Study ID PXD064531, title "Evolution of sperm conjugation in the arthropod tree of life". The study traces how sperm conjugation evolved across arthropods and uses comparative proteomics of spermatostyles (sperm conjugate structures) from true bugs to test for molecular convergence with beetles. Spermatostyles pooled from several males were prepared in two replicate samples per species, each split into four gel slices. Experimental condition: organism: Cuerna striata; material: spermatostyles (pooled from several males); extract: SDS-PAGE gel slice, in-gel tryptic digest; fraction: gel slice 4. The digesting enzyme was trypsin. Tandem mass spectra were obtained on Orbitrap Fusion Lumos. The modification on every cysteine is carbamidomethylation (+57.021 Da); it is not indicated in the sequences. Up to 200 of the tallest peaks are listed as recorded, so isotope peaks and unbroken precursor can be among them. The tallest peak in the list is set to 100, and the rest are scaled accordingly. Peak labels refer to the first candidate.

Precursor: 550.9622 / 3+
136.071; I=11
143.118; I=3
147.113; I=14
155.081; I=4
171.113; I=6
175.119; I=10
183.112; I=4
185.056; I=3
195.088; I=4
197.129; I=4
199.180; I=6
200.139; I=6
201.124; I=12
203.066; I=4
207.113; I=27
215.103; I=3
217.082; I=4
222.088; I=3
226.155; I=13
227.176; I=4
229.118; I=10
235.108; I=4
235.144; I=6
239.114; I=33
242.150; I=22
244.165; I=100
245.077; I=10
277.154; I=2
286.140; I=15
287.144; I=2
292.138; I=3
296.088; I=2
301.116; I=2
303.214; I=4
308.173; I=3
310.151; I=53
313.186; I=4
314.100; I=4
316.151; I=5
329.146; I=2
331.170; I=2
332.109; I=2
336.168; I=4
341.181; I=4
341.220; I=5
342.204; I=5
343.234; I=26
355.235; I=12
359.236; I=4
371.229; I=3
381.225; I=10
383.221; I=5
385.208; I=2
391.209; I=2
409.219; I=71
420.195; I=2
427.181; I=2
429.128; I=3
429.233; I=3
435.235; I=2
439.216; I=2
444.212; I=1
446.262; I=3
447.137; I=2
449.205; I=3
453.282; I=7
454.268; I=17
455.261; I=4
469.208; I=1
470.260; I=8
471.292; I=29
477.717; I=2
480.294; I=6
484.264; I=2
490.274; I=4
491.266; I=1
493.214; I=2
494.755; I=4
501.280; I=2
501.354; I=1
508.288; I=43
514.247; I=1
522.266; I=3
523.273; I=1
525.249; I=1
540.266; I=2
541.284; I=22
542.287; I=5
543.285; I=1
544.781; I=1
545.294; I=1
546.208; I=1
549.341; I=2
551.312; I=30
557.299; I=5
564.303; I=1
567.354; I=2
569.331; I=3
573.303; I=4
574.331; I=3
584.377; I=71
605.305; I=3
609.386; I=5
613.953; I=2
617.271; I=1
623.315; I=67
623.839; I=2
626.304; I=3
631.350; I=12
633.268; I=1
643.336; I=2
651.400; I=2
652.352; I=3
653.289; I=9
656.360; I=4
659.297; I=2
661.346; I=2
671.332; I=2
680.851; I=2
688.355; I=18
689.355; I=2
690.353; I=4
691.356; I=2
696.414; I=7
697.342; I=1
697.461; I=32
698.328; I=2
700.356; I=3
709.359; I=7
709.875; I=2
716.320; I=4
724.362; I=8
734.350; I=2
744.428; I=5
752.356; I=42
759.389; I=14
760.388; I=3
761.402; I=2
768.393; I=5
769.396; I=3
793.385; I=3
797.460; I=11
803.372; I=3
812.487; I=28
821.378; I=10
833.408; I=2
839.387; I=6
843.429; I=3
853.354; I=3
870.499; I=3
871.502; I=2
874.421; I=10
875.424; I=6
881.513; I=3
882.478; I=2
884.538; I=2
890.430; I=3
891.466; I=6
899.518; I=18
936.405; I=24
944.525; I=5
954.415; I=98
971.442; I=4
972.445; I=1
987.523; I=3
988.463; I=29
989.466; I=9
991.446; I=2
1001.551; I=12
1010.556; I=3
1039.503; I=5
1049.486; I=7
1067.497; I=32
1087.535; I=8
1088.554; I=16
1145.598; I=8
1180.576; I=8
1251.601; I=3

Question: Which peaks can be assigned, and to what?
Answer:
147.11,y1
244.17,y2
343.23,y3
471.29,y4
584.38,y5
697.46,y6
812.49,y7
899.52,y8
239.11,b2
310.15,b3
409.22,b4
508.29,b5
623.32,b6
752.36,b7
839.39,b8
420.20,b8^2
954.42,b9
1067.50,b10
1180.58,b11
226.16,y2-H2O
453.28,y4-H2O
454.27,y4-NH3
567.35,y5-NH3
881.51,y8-H2O
1010.56,y9-H2O
292.14,b3-H2O
391.21,b4-H2O
490.27,b5-H2O
605.31,b6-H2O
734.35,b7-H2O
821.38,b8-H2O
936.41,b9-H2O
1049.49,b10-H2O
525.25,b10-H2O^2
381.23,a4
480.29,a5
724.36,a7
1039.50,a10
143.12,int AV-CO
171.11,int AV
185.06,int SD-H2O
197.13,int VP
199.18,int LL-CO
201.12,int DL-CO
203.07,int SD
215.10,int VD
217.08,int ES
227.18,int LL
229.12,int DL
242.15,int LQ
245.08,int DE
308.17,int HAV
314.10,int DES-H2O
316.15,int SDL
332.11,int DES
341.22,int LQV
342.20,int DLL
355.24,int LLQ
385.21,int AVVD
429.23,int SDLL
447.14,int DESD
470.26,int DLLQ

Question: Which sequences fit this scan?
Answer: THAVVDESDLLQVPK (prob. 99%)
Probably mixed in: SFGGGTGSGFTSHLLAR [z=3] - y1 175.12, b2 235.11, y5 609.39, y6 696.41, y7 797.46, y8 944.53, y9 1001.55, y11 1145.60